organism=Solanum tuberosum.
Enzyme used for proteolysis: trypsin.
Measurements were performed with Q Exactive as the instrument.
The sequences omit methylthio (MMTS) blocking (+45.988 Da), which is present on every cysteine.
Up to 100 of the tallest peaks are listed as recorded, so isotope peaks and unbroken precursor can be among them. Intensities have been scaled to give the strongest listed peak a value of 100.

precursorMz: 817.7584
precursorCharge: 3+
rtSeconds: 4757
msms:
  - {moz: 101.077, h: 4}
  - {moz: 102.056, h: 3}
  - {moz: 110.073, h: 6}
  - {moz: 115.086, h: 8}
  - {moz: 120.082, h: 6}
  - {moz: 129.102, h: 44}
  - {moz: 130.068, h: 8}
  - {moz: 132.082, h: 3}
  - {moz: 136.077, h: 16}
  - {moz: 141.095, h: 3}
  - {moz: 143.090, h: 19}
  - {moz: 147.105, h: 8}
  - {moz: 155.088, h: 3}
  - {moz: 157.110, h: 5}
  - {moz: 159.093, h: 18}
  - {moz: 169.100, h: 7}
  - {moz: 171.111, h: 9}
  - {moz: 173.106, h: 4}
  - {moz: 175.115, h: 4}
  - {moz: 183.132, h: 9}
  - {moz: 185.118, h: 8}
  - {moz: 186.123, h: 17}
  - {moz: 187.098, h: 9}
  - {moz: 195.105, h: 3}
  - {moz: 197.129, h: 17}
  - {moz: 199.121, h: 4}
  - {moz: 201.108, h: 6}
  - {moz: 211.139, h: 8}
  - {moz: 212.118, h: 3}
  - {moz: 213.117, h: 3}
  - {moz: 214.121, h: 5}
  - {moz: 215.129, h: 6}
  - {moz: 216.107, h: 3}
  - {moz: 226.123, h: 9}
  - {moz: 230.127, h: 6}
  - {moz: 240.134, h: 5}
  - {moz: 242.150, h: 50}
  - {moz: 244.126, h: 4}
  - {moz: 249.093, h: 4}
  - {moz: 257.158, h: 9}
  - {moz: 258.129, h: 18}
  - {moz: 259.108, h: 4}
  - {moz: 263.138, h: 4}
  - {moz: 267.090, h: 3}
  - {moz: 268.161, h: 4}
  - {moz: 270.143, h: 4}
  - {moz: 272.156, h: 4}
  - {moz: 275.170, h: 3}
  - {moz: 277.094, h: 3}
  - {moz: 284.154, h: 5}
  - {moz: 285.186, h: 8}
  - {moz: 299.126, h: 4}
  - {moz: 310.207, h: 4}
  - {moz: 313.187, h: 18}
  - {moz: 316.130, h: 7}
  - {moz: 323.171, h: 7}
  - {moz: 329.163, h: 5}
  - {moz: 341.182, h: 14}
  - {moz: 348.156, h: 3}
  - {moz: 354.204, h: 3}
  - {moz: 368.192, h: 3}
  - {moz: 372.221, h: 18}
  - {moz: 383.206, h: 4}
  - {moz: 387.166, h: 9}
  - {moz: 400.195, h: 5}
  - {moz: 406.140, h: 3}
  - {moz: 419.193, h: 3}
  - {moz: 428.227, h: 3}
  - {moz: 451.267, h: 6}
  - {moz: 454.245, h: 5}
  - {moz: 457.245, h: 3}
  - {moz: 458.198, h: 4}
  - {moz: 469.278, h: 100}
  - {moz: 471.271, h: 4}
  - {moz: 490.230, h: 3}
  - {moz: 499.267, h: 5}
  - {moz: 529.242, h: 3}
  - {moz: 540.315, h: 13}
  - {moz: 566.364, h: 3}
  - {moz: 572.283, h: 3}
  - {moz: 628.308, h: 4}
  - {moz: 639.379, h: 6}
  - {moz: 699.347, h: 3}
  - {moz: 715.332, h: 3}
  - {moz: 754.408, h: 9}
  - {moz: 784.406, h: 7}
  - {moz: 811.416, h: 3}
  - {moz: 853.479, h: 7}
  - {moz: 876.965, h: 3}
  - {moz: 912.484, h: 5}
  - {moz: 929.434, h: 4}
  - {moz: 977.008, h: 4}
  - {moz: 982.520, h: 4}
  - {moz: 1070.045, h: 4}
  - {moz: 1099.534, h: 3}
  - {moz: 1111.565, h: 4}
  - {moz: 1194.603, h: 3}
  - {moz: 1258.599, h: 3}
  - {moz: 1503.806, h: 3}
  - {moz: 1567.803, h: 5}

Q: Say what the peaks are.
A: [(102.06, "immonium E"), (115.09, "a2"), (129.10, "y1-H2O"), (159.09, "immonium W"), (242.15, "b3"), (275.17, "y2"), (313.19, "b4"), (323.17, "int PPQ"), (372.22, "y3"), (387.17, "int AWE"), (428.23, "int AVAW"), (451.27, "y4-H2O"), (469.28, "y4"), (471.27, "a5"), (499.27, "b5"), (540.32, "y5"), (628.31, "b6"), (639.38, "y6"), (699.35, "b7"), (715.33, "int PLVM(ox)EE"), (754.41, "y7"), (784.41, "y14(2+)"), (853.48, "y8"), (876.97, "y16(2+)"), (912.48, "y17(2+)"), (977.01, "y18(2+)"), (982.52, "y9"), (1070.05, "y19(2+)"), (1111.57, "y10"), (1194.60, "y11-CH4SO"), (1258.60, "y11"), (1503.81, "y14-CH4SO"), (1567.80, "y14")]

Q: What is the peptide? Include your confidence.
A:
* AAVAWEAGKPLVM(ox)EEVDVAPPQK - confident

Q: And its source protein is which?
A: Alcohol dehydrogenase 3 (ADH3, P14675), residues 13 to 35; it is shared, with other genes numbering 2.